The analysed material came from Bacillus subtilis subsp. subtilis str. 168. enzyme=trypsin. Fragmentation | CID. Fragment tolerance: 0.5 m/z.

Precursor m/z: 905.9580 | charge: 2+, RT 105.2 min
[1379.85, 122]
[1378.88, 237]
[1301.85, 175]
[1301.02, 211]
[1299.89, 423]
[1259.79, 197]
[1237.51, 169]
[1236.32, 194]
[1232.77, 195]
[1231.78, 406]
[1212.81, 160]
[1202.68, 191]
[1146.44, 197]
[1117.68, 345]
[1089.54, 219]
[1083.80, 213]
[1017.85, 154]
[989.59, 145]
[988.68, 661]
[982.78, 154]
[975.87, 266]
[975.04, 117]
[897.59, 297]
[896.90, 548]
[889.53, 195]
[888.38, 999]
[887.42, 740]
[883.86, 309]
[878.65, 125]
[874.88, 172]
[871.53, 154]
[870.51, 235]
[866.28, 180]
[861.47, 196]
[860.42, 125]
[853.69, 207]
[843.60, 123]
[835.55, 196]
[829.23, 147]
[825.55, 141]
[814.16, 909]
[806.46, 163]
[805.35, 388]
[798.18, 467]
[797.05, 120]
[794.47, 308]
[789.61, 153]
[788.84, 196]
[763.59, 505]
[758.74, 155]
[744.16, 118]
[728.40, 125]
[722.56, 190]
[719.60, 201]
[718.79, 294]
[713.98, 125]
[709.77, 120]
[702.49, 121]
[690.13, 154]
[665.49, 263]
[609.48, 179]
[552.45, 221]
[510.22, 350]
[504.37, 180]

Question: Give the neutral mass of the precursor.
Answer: Computed: 1809.901 Da. Method: (m/z − 1.00728) × 2.

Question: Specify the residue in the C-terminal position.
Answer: The residue is arginine (R).

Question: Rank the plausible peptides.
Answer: ALTFFNEH[Carbamidomethyl]ELTYLR, high

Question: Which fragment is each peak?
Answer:
* 552.45 = y4
* 665.49 = y5
* 690.13 = y10++
* 763.59 = y11++
* 794.47 = y6
* 814.16 = y12++
* 896.90 = parent-H2O++
* 988.68 = y7
* 989.59 = y7 13C
* 1117.68 = y8
* 1231.78 = y9
* 1232.77 = y9 13C
* 1259.79 = b10
* 1378.88 = y10
* 1379.85 = y10 13C

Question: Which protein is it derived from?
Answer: Glucose-6-phosphate isomerase (pgi, P80860), residues 11 to 24.